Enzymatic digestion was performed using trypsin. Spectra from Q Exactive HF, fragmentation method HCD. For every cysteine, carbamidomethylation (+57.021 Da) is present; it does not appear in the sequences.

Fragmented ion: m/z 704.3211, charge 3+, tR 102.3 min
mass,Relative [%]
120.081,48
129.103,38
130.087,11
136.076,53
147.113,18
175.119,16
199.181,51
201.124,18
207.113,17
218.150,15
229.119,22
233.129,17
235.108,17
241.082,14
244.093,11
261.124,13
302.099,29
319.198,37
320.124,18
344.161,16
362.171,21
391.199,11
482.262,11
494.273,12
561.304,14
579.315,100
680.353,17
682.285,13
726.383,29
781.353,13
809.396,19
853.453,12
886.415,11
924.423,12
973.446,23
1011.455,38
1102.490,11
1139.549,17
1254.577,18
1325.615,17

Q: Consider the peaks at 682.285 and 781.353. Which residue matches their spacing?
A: Gap: 99.068 | Match: valine (V) | Residue mass: 99.068

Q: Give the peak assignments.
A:
120.081 → imm F
129.103 → y1-H2O
130.087 → y1-NH3
136.076 → imm Y
147.113 → y1
201.124 → y2-NH3
207.113 → a2
218.150 → y2
229.119 → int. VE
233.129 → int. PY-CO
235.108 → b2
244.093 → int. QD
261.124 → int. PY
319.198 → y3
320.124 → int. DFG
344.161 → int. PYT-H2O
362.171 → int. PYT
482.262 → y4
561.304 → y5-H2O
579.315 → y5
682.285 → b6
726.383 → y6
781.353 → b7
886.415 → y7
973.446 → y8
1102.490 → y9

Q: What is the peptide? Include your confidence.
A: YAQDFGVVEESCFPYTAK
Conf.: high
Looks chimeric with: LLDDAMEADKSDEWFATR (3+, m/z 704.99): y1 175.119, y4 494.273, y5 680.353, y6 809.396, y7 924.423, y8 1011.455, y9 1139.549, y10 1254.577, y11 1325.615